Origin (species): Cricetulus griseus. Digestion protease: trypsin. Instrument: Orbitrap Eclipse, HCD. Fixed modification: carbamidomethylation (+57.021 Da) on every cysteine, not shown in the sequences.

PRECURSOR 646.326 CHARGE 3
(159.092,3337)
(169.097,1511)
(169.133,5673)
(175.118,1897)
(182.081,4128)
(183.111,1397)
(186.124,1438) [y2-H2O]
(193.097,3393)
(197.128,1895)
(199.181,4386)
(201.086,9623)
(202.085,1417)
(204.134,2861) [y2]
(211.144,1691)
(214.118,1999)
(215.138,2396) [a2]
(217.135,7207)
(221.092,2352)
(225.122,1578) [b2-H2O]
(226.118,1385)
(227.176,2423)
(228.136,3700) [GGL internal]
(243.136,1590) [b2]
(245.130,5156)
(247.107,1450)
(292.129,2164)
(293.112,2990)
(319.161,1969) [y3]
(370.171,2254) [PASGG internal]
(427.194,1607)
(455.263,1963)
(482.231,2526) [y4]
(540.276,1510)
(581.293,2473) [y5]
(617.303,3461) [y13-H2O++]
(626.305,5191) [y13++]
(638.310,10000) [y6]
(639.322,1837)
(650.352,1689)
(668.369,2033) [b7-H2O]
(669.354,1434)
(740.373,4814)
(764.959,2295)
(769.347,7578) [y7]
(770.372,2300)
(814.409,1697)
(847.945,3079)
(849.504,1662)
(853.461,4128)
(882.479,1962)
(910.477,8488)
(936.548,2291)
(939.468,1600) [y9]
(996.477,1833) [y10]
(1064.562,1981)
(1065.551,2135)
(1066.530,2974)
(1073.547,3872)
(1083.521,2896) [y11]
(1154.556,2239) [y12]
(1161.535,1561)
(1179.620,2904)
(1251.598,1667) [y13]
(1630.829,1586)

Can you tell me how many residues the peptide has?
The peptide has 20 residues.

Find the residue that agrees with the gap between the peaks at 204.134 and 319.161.
Gap 115.027: aspartate (D), residue mass 115.027.

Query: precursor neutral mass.
It is 1935.956 Da, since (m/z − 1.00728) × 3 gives that value.

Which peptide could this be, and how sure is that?
#1 ELGLSSVPASGGLMGVYDGK (confidence 0.99)

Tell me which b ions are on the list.
b2.

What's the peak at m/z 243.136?
m/z 243.136 corresponds to b2, i.e. the first 2 residues (EL), charge 1+.

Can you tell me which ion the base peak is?
The signal at m/z 638.310 corresponds to y6, namely the last 6 residues (GVYDGK), charge 1+.